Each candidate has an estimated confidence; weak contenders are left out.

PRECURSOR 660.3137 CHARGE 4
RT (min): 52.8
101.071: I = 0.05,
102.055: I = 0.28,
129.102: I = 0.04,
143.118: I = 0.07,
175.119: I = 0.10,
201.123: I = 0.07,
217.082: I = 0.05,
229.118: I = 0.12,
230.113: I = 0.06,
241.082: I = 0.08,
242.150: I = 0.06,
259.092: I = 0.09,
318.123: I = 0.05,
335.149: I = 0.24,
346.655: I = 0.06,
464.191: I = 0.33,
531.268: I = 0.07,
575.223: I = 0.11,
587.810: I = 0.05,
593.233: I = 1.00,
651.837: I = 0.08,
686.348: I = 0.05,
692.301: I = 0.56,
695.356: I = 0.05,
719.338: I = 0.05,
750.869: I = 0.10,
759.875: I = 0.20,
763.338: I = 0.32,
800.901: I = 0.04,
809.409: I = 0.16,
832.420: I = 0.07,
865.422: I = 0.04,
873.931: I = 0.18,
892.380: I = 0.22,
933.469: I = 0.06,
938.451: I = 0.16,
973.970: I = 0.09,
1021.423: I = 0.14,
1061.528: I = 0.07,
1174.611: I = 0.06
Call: KKMESDLTQLQSEVEEAVQ[Deamidated]EC[Carbamidomethyl]R (confidence 99%)
Modifications: deamidation on Q19 and carbamidomethylation on C21
Precursor mass error: -0.2 ppm
Share of listed intensity explained: 99%
Bond coverage: 17 of 21
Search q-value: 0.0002
Protein: Myosin-6 (MYH6, P13533)
Precursor neutral mass: 2637.226 Da
Order taken from the database: M3-D6
Assigned peaks: 101.071 (imm(Q)); 102.055 (imm(E)); 129.102 (b2^2); 175.119 (y1); 201.123 (int(DL-28)); 217.082 (int(ES)); 229.118 (int(DL)); 230.113 (int(TQ)); 241.082 (int(EE-18)); 242.150 (int(QL)); 259.092 (int(EE)); 318.123 (y2-17); 335.149 (y2); 346.655 (y5^2); 464.191 (y3); 531.268 (b9^2); 575.223 (y4-18); 587.810 (b10^2); 593.233 (y4); 651.837 (b11^2); 686.348 (b12-18^2); 692.301 (y5); 695.356 (b12^2); 719.338 (b6); 750.869 (b13-18^2); 759.875 (b13^2); 763.338 (y6); 800.901 (b14-17^2); 809.409 (b14^2); 832.420 (b7); 865.422 (b15-17^2); 873.931 (b15^2); 892.380 (y7); 933.469 (b8); 938.451 (b16^2); 973.970 (b17^2); 1021.423 (y8); 1061.528 (b9); 1174.611 (b10)

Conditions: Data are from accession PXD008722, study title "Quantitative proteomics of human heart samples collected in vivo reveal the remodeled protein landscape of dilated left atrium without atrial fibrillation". Organism: Homo sapiens. The sample: material: right atrium biopsy; clinical group: mitral valve regurgitation; fraction: 8. Proteins were proteolysed with trypsin. The spectra come from Q Exactive, and fragmentation was by HCD.